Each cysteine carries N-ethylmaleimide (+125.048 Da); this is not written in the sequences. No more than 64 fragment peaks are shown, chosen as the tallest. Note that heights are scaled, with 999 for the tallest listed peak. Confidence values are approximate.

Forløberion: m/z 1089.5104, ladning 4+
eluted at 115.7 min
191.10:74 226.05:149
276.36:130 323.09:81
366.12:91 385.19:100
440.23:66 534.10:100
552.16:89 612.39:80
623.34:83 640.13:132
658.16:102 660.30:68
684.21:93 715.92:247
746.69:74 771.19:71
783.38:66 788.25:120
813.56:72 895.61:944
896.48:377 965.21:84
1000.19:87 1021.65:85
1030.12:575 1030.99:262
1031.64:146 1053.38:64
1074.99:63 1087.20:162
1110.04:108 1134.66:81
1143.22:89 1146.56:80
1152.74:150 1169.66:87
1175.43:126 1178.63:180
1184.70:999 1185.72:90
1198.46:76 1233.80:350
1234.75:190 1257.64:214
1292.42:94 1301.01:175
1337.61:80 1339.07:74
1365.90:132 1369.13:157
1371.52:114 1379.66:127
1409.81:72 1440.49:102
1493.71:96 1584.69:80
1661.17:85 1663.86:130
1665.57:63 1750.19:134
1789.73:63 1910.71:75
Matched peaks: 276.36 [y2 +TR]; 715.92 [y13 2+]; 1789.73 [y16 +PFD]; 895.61 [y16 2+]; 1030.12 [y19 2+ +PGD]; 1143.22 [y21 2+ +IL]; 1369.13 [y24 2+ +HWQ]; 1000.19 [y26 3+ +FD]; 1184.70 [y30 3+]; 1371.52 [y36 3+]; 658.16 [b7]; 226.05 [b2-H2O]; 385.19 [b4-NH3]; 640.13 [b7-H2O]; 788.25 [b8-NH3]
Best hit: [+42.0106]-SNTGGQAFPQCVFDHWQILPGDPFDNSSRPSQVVAETR (35%)
Measured neutral mass: 4354.012 Da

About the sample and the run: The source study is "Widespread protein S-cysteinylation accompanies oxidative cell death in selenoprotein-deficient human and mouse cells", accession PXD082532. The study covers Homo sapiens and Mus musculus. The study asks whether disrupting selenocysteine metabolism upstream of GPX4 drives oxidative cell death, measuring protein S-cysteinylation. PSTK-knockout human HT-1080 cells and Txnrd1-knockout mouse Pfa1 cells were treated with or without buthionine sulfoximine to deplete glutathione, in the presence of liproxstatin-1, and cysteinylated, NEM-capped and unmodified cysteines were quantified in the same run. Conditions of this sample: extract: in-gel tryptic digest. The protease used was trypsin. Which instrument and fragmentation? Orbitrap Fusion Lumos and HCD. Fragment tolerance: 0.5 m/z.